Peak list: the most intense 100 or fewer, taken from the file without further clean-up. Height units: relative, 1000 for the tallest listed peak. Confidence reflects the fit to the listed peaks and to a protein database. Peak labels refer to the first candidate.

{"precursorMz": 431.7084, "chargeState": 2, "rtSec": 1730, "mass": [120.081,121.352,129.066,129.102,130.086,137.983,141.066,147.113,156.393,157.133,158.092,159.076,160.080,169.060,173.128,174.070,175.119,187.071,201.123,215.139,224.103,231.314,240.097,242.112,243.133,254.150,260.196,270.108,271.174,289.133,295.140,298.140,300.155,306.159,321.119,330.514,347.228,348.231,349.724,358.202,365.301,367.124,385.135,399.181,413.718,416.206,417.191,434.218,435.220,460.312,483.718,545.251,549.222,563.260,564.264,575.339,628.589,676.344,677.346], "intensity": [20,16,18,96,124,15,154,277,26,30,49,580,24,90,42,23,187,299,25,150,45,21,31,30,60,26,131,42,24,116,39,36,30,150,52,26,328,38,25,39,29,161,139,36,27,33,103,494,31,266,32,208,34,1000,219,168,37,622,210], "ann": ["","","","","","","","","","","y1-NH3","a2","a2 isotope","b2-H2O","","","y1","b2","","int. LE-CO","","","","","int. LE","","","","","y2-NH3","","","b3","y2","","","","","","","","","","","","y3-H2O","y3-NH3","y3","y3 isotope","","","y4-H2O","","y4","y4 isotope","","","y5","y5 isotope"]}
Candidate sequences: {"DALEQMR": "99%"}
PTMs: none
Chemical formula: C34H59N11O13S
Mass error: +0.9 ppm
Share of listed intensity explained: 63%
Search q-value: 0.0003
Source protein: Phasin domain-containing protein (THSYN_06765, A0A2K8U534)
Position in protein: 63-69
Taxon: Candidatus Thiodictyon
Order not fixed by the main ion series: D1-A2

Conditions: The origin of the sample is Candidatus Thiodictyon syntrophicum str. Cad16. Protein cleavage by trypsin. Instrument: Q Exactive, HCD.